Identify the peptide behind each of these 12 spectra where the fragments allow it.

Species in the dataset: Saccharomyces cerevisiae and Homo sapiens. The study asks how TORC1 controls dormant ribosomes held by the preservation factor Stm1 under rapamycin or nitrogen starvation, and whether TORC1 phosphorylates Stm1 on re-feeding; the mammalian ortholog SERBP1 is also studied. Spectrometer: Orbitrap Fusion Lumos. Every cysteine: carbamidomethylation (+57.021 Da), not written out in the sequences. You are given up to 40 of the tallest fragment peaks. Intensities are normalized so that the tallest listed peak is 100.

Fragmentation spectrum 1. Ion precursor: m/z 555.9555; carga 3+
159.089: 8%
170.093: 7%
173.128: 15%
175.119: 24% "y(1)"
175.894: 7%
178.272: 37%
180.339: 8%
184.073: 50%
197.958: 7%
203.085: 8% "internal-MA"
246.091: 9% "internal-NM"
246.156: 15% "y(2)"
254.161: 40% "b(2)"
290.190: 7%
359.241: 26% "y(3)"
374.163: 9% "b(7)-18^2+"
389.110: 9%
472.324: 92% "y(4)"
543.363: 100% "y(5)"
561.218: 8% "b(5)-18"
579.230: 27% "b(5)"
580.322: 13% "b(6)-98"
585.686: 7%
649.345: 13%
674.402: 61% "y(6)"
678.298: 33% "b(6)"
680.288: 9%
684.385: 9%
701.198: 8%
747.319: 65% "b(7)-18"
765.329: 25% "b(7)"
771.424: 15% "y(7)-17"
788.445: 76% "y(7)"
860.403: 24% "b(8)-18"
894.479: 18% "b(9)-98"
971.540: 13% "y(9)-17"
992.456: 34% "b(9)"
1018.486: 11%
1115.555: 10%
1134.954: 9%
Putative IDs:
1. RPS[Phospho]SAVSLNMALLAR (favoured)
2. RPSS[Phospho]AVSLNMALLAR (outside chance)
Localization is not certain.

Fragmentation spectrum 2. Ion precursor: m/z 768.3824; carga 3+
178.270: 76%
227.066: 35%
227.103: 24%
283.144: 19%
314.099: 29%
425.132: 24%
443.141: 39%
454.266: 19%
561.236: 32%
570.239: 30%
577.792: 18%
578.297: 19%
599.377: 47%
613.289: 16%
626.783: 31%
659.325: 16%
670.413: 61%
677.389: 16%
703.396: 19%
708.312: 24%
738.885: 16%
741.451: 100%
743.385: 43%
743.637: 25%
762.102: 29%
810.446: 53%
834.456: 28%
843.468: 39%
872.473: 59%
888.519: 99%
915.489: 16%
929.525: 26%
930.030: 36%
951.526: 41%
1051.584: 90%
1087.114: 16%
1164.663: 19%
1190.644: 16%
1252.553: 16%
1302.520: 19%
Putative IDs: unidentified

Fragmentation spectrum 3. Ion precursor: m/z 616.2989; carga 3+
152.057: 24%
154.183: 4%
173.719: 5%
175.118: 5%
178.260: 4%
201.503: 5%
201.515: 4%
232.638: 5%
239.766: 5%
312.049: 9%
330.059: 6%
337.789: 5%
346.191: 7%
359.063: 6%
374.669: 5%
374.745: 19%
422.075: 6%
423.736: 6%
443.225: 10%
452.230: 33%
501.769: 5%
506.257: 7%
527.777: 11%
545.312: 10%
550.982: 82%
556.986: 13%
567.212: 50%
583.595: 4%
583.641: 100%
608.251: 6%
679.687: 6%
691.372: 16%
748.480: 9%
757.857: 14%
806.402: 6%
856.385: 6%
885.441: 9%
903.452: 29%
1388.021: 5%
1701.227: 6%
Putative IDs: unidentified

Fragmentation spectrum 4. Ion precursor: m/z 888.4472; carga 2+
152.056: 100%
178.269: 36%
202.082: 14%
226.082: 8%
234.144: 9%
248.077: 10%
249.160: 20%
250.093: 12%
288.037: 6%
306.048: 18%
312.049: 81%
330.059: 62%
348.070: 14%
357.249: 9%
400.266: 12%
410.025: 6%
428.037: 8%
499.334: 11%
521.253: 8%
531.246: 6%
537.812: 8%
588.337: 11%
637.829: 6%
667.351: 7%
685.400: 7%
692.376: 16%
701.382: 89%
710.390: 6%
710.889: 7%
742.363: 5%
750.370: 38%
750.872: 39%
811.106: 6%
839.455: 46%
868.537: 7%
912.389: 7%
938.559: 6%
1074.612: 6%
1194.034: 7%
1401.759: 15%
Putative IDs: unknown

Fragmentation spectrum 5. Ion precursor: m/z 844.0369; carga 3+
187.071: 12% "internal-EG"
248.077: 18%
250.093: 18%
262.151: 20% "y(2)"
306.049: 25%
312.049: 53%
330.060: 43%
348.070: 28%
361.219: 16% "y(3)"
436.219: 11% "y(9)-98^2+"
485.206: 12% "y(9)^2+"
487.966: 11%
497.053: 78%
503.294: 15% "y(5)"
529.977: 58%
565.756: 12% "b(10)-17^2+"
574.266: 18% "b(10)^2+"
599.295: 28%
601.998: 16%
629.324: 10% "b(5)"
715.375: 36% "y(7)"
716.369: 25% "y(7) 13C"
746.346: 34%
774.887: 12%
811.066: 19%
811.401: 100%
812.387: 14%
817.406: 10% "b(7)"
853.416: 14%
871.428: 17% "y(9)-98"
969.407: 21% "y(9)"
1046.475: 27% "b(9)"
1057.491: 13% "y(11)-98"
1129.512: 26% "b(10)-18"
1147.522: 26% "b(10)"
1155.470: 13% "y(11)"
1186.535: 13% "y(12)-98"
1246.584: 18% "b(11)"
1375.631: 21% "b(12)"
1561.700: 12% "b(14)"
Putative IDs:
1. RIEETSTNDTVEGESS[Phospho]PDAAVSR (probable)
2. RIEETSTNDTVEGES[Phospho]SPDAAVSR (outside chance)
Localization is not certain.
Chemical formula: C97H161N30O47P
Explained intensity: 41%

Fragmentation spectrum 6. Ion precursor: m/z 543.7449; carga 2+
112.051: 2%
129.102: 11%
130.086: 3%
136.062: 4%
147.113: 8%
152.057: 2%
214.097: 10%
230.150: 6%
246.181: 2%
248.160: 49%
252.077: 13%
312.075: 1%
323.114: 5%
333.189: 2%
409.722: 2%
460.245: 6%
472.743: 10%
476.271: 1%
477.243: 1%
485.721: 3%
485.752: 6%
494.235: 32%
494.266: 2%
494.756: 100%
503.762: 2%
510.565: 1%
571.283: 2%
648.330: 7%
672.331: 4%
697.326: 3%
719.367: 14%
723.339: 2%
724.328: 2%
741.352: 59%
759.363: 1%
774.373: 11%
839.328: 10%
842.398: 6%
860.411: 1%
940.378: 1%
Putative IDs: unassigned

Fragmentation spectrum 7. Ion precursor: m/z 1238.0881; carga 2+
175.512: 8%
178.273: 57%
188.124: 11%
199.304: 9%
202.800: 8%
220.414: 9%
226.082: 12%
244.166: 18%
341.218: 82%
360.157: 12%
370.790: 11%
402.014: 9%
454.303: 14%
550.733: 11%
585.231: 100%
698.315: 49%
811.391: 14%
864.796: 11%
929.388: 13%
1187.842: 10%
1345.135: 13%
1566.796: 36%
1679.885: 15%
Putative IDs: no reliable match

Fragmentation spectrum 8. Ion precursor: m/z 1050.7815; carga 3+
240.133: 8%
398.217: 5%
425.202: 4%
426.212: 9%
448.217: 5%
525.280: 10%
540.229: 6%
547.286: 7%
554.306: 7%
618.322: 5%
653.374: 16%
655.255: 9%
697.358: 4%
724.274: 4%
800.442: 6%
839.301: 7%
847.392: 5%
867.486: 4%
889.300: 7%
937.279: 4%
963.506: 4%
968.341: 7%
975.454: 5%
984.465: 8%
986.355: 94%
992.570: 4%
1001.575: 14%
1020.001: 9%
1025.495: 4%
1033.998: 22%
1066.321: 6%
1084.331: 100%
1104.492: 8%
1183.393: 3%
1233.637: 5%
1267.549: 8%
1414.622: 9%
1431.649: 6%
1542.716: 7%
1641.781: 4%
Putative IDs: unknown

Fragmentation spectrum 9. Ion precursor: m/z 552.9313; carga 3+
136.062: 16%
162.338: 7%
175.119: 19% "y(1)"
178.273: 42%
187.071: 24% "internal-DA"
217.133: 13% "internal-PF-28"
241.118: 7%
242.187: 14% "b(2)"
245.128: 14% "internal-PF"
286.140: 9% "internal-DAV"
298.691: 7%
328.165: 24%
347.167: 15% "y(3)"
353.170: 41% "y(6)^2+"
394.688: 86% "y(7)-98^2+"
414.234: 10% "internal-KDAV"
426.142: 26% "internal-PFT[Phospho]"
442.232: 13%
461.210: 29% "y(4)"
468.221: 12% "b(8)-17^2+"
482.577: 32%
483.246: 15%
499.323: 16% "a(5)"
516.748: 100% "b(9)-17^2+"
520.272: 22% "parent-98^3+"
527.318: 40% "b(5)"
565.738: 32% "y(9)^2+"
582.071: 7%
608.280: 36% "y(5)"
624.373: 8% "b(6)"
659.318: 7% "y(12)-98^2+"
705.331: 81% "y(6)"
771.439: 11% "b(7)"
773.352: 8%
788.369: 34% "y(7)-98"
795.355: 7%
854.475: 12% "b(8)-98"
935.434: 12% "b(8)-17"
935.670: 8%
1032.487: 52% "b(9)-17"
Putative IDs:
1. LKDAVPFT[Phospho]PFNGDR (secure)
Chemical formula: C72H110N19O24P
Explained intensity: 80%

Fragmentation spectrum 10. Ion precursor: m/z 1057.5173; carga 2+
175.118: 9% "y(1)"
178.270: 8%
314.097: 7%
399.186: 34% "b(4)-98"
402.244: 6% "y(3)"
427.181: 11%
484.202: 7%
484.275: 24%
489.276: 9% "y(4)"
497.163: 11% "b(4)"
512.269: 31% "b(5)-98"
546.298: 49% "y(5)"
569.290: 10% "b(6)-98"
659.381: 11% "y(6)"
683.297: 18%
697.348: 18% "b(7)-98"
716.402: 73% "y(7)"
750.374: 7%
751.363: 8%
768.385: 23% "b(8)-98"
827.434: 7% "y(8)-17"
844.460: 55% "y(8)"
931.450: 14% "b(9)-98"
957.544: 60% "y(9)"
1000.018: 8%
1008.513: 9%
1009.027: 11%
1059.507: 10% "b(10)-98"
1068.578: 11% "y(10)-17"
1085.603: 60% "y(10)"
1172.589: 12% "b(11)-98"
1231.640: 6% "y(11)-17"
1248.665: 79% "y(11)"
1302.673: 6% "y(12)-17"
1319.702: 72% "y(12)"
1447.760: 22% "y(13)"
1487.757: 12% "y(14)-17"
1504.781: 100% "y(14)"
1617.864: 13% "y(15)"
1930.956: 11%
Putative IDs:
1. IS[Phospho]TDIGQAYQLQGLGSNLR (probable)
2. IST[Phospho]DIGQAYQLQGLGSNLR (outside chance)
Localization is not certain.
Chemical formula: C87H145N26O33P
Explained intensity: 86%

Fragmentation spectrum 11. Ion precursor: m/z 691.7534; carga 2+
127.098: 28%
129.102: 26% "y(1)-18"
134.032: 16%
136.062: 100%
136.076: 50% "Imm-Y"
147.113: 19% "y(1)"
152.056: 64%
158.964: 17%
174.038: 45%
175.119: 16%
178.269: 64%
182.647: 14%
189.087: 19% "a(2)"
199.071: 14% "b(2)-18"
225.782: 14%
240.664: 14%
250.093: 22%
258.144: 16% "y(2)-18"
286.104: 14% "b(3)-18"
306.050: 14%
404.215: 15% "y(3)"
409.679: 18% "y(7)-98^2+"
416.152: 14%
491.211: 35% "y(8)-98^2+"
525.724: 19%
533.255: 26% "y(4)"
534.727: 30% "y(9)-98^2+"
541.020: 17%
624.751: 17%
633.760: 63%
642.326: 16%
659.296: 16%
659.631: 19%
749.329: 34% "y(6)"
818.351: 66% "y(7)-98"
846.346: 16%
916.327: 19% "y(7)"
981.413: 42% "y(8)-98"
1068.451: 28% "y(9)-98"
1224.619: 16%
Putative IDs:
1. ESSYS[Phospho]SEEQEK (probable)
Chemical formula: C52H80N13O29P
Explained intensity: 42%

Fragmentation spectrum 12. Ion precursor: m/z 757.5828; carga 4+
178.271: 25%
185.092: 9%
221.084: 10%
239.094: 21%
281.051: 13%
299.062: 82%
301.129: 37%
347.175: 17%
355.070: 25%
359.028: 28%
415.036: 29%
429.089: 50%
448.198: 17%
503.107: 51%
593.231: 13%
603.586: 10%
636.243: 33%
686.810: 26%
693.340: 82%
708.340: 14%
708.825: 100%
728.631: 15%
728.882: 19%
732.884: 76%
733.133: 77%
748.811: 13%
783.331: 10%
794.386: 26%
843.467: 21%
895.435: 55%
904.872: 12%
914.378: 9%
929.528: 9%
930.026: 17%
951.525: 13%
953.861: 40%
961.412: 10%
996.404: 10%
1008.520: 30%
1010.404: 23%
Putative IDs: no reliable match